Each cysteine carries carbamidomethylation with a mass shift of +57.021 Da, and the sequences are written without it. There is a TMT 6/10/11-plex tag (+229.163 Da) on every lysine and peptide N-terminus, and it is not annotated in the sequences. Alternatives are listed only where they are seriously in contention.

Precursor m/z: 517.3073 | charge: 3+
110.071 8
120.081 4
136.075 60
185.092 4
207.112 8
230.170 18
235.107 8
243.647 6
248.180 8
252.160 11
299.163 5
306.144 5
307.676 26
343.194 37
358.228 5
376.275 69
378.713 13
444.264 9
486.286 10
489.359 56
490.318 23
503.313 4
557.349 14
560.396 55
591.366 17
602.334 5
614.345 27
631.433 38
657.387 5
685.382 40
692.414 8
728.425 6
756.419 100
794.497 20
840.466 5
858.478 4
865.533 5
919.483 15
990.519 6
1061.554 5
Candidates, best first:
1. QQQAAYAAIK | 0.99
Molecular formula: C64[13C]8H118N16[15N]2O19
Mass error: -1.9 ppm
Share of listed intensity explained: 73%
Cleavages seen: 9 of 9
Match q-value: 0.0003
From protein: Nuclear segregation protein (Bfr1)-like protein (CTHT_0030150, G0S3P7)
Protein positions: 238-247
Measured neutral mass: 1548.900 Da
Order not shown by the fragments: none
Fragment annotation: 136.075 -> Y immonium | 207.112 -> internal AY-CO | 230.170 -> intact tag | 235.107 -> internal AY | 306.144 -> internal AAY | 358.228 -> b1 | 376.275 -> y1 | 486.286 -> b2 | 489.359 -> y2 | 560.396 -> y3 | 614.345 -> b3 | 631.433 -> y4 | 657.387 -> a4 | 685.382 -> b4 | 728.425 -> a5 | 756.419 -> b5 | 794.497 -> y5 | 865.533 -> y6 | 919.483 -> b6 | 990.519 -> b7 | 1061.554 -> b8

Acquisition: This sample is of Thermochaetoides thermophila origin. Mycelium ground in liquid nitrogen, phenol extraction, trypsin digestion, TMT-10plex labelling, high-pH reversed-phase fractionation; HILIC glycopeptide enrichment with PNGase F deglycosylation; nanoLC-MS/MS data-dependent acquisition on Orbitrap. The sample: strain: CGMCC 3.17990; material: mycelium; medium: CCM medium; time: 3 days growth; temperature: 30, 50 and 55 °C mixed in one TMT set; fraction: 13. The proteins underwent trypsin digestion. Instrument used: Q Exactive Plus. Fragmentation used: HCD.